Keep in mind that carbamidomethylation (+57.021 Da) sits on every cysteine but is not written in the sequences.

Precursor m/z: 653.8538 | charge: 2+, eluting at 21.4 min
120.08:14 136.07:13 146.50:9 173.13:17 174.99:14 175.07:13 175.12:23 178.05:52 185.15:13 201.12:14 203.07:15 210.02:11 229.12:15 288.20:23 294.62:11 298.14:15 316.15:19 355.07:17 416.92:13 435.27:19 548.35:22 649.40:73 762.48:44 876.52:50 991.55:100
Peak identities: y1 at 175.12, y2 at 288.20, y3 at 435.27, y4 at 548.35, y5 at 649.40, y6 at 762.48, y7 at 876.52, y8 at 991.55, b2 at 203.07, b3 at 316.15, b3-H2O at 298.14, a2 at 175.07, internal-SI-CO at 173.13, internal-SI at 201.12, internal-ID at 229.12, immonium F at 120.08
Possible peptides:
#1 DSIDNLTLFLR | 99%
Calculated monoisotopic mass: 1305.6929 Da
Mass error: +0.1 ppm
Intensity explained: 76%
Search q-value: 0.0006

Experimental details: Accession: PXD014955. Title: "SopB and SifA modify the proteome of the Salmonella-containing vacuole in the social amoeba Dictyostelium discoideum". The study covers Dictyostelium discoideum and Salmonella enterica subsp. enterica serovar Typhimurium str. 14028S. Sample conditions: fraction: gel slice 1. Digest: trypsin. The fragmentation method was HCD, and the measurements were made on Q Exactive.